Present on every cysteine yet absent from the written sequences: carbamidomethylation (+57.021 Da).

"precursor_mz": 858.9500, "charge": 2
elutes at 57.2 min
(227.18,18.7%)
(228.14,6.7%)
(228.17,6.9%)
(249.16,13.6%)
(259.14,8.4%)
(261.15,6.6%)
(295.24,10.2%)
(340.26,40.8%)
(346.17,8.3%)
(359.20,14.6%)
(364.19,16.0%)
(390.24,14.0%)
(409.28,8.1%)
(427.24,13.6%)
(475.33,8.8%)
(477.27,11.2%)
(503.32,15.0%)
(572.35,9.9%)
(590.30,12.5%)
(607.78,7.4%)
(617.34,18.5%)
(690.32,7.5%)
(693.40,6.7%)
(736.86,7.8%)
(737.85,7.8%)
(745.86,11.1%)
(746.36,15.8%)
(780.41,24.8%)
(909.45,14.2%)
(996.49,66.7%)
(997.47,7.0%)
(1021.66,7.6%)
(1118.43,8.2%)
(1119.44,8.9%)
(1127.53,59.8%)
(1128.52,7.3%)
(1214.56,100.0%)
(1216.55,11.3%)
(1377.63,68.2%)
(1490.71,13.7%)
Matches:
1. ILIYSMSEYDELIK (0.99)
Precursor error: +9.5 ppm | Matched intensity: 74% | Bonds covered: 8 of 13 | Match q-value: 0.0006 | Protein's organism: Candidatus Lokiarchaeum
Peak identities: 1214.56 y10, 1377.63 y11, 996.49 y8, 1127.53 y9, 340.26 b3, 780.41 y6, 227.18 b2, 617.34 y5, 364.19 int IYS, 746.36 y12²⁺ iso1, 503.32 b4, 909.45 y7, 390.24 int LIY, 1490.71 y12, 477.27 int LIYS, 745.86 y12²⁺, 475.33 a4, 736.86 y12-H2O²⁺, 607.78 y10²⁺

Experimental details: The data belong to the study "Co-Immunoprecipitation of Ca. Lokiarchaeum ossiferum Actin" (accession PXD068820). Sample origin: Candidatus Lokiarchaeum ossiferum. Sample conditions: material: formaldehyde-crosslinked cell lysate; treatment: anti-Lokiactin antibody pull-down; extract: immunoprecipitation, on-bead digest. The digesting enzyme was trypsin. Data were collected on timsTOF HT.